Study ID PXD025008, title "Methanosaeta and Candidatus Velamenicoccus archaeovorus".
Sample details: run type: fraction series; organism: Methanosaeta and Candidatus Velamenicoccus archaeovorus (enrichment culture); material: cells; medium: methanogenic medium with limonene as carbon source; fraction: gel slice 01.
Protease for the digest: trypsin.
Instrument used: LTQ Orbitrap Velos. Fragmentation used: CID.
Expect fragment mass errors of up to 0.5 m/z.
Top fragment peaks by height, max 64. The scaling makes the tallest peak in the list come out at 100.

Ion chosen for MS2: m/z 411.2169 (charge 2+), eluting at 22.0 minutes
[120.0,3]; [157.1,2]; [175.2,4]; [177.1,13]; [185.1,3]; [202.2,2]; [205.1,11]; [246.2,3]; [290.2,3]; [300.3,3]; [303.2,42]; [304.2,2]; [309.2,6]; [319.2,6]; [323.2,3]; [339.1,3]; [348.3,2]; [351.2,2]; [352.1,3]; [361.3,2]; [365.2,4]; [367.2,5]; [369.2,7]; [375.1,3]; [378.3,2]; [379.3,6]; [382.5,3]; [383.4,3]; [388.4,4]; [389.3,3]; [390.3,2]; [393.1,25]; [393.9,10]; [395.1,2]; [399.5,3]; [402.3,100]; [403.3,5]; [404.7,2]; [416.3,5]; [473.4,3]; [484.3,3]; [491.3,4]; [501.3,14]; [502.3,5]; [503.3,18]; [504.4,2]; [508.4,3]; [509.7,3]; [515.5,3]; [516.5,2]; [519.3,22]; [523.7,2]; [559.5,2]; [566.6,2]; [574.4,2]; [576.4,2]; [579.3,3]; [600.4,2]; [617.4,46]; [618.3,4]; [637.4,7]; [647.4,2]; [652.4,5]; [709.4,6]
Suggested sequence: GFNSLGAR - firm
Formula: C35H56N12O11 | Theoretical neutral mass: 820.4192 Da | Error: +0.1 ppm | Backbone bonds with an ion: 6 of 7 | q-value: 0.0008 | Precursor neutral mass: 820.419 Da
Annotated peaks:
mz,ion
120.0,imm(F)
157.1,y1-H2O
175.2,y1
177.1,a2
205.1,b2
246.2,y2
303.2,y3
319.2,b3
402.3,parent-H2O^2
416.3,y4
491.3,a5
501.3,b5-H2O
503.3,y5
504.4,y5 isotope
519.3,b5
576.4,b6
617.4,y6
618.3,y6 isotope
647.4,b7